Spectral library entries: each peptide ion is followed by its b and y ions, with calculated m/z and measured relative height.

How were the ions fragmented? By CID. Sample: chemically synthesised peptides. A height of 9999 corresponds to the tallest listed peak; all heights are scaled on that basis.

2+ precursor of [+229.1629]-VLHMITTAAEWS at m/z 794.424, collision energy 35
292.129 / 100 y2;
329.239 / 200 b1;
442.323 / 100 b2;
462.781 / 200 b6++;
513.304 / 300 b7++;
548.823 / 1000 b8++;
579.382 / 300 b3;
584.341 / 1899 b9++;
648.863 / 9999 b10++;
664.294 / 100 y6;
710.422 / 400 b4;
741.902 / 5600 b11++;
765.341 / 200 y7;
823.506 / 900 b5;
924.554 / 400 b6;
1025.602 / 300 b7;
1096.639 / 400 b8;
1167.676 / 600 b9;
1296.718 / 700 b10

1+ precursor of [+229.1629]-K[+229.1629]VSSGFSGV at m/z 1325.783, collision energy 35
587.428 / 9999 b1;
686.497 / 6098 b2;
773.529 / 3000 b3;
860.561 / 2900 b4;
917.582 / 4099 b5;
1064.651 / 9301 b6;
1151.682 / 6699 b7;
1208.704 / 4899 b8

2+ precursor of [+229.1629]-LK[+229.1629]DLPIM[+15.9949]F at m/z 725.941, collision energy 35
313.122 / 1100 y2;
343.254 / 300 b1;
426.206 / 200 y3;
464.815 / 2900 b4++;
513.342 / 1999 b5++;
523.258 / 1999 y4;
569.884 / 8598 b6++;
636.343 / 5200 y5;
643.401 / 6000 b7++;
700.512 / 500 b2;
815.539 / 9999 b3;
928.623 / 4599 b4;
1108.627 / 400 y7;
1138.760 / 1500 b6

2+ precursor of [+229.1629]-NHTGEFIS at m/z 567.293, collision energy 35
384.696 / 1000 b5++;
458.230 / 9999 b6++;
481.272 / 300 b2;
514.772 / 5097 b7++;
552.266 / 100 y5;
582.320 / 200 b3;
768.384 / 500 b5;
915.452 / 500 b6

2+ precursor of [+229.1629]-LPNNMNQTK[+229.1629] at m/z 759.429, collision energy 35
343.254 / 3601 b1;
376.276 / 1300 y1;
477.323 / 1200 y2;
554.350 / 400 b3;
588.306 / 2500 y8++;
605.382 / 600 y3;
668.393 / 500 b4;
719.425 / 1500 y4;
799.433 / 400 b5;
850.465 / 700 y5;
913.476 / 300 b6;
964.508 / 700 y6;
1041.535 / 400 b7;
1078.551 / 300 y7;
1142.583 / 400 b8;
1175.604 / 9999 y8

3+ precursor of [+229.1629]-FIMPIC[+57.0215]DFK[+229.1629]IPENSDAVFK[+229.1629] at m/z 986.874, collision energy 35
376.276 / 700 y1;
377.239 / 1500 b1;
490.323 / 2400 b2;
505.279 / 300 y7++;
523.344 / 1500 y2;
618.327 / 700 y9++;
621.363 / 2900 b3;
622.413 / 1400 y3;
693.450 / 3100 y4;
718.416 / 100 b4;
805.946 / 6601 b9++;
808.477 / 400 y5;
831.500 / 400 b5;
853.498 / 600 y11++;
862.488 / 7597 b10++;
895.509 / 500 y6;
911.014 / 100 b11++;
927.032 / 7099 y12++;
975.535 / 400 b12++;
991.531 / 400 b6;
1009.552 / 900 y7;
1032.557 / 500 b13++;
1064.561 / 600 y14++;
1076.073 / 300 b14++;
1106.558 / 3200 b7;
1121.103 / 500 y15++;
1133.586 / 3200 b15++;
1138.594 / 200 y8;
1169.630 / 6000 y16++;
1218.639 / 1200 b17++;
1235.150 / 700 y17++;
1235.647 / 9999 y9;
1253.626 / 300 b8;
1291.692 / 1400 y18++;
1292.173 / 900 b18++;
1348.731 / 1000 y10;
1610.884 / 200 b9;
1723.968 / 300 b10

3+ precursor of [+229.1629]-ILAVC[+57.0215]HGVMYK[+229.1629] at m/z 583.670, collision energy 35
343.254 / 700 b1;
376.276 / 1700 y1;
456.338 / 1000 b2;
462.270 / 2500 b6++;
482.268 / 2800 y6++;
490.781 / 9999 b7++;
527.375 / 1300 b3;
539.339 / 3999 y2;
540.315 / 9799 b8++;
562.283 / 1400 y7++;
605.836 / 2700 b9++;
611.817 / 200 y8++;
626.444 / 1899 b4;
647.336 / 100 y9++;
670.380 / 7597 y3;
687.367 / 900 b10++;
703.878 / 400 y10++;
769.448 / 1899 y4;
786.474 / 3899 b5;
826.469 / 4499 y5;
923.533 / 200 b6;
963.528 / 400 y6

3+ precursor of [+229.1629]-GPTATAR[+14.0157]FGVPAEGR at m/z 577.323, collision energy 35
175.119 / 100 y1;
232.140 / 2199 y2;
265.140 / 100 y5++;
287.192 / 200 b1;
449.769 / 300 b7++;
485.292 / 200 b3;
501.778 / 100 y9++;
523.303 / 200 b8++;
529.273 / 1400 y5;
537.296 / 200 y10++;
551.814 / 300 b9++;
556.329 / 1300 b4;
587.820 / 900 y11++;
601.348 / 900 b10++;
628.341 / 200 y6;
649.875 / 200 b11++;
657.377 / 400 b5;
673.862 / 100 y13++;
685.363 / 1899 y7;
722.389 / 700 y14++;
728.414 / 700 b6;
749.914 / 9999 b13++;
778.425 / 1300 b14++;
832.431 / 900 y8

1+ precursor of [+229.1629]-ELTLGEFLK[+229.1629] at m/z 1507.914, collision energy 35
472.297 / 600 b2;
489.360 / 1200 y2;
573.345 / 1700 b3;
636.428 / 3601 y3;
686.429 / 2099 b4;
743.450 / 1999 b5;
765.471 / 1000 y4;
822.492 / 4799 y5;
872.493 / 7797 b6;
935.576 / 2900 y6;
1019.561 / 9999 b7;
1036.624 / 3899 y7;
1132.645 / 9701 b8;
1149.708 / 6699 y8

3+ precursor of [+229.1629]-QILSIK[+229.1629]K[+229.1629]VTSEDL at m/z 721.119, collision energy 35
358.229 / 445 b1;
471.313 / 333 b2;
571.389 / 333 b6++;
584.397 / 333 b3;
671.429 / 1222 b4;
689.421 / 9999 y8++;
745.963 / 111 y9++;
750.018 / 111 b7++;
789.479 / 445 y10++;
799.552 / 111 b8++;
846.021 / 778 y11++;
850.076 / 111 b9++;
902.563 / 667 y12++;
958.113 / 333 b11++;
1015.627 / 111 b12++;
1020.577 / 111 y7;
1141.771 / 222 b6

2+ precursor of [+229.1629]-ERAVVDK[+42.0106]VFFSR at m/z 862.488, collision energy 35
359.213 / 500 b1;
409.219 / 100 y3;
450.261 / 300 b6++;
515.314 / 800 b2;
535.314 / 400 b7++;
556.288 / 300 y4;
569.816 / 100 y9++;
584.848 / 600 b8++;
586.351 / 400 b3;
605.335 / 200 y10++;
655.356 / 400 y5;
658.382 / 800 b9++;
683.385 / 1400 y11++;
685.419 / 200 b4;
731.916 / 700 b10++;
775.432 / 1200 b11++;
784.488 / 1600 b5;
825.462 / 9999 y6;
899.515 / 7900 b6;
940.489 / 400 y7;
1039.557 / 200 y8;
1069.620 / 400 b7;
1138.625 / 400 y9;
1168.689 / 500 b8;
1209.663 / 1200 y10;
1315.757 / 300 b9;
1365.764 / 200 y11;
1462.826 / 200 b10;
1549.858 / 500 b11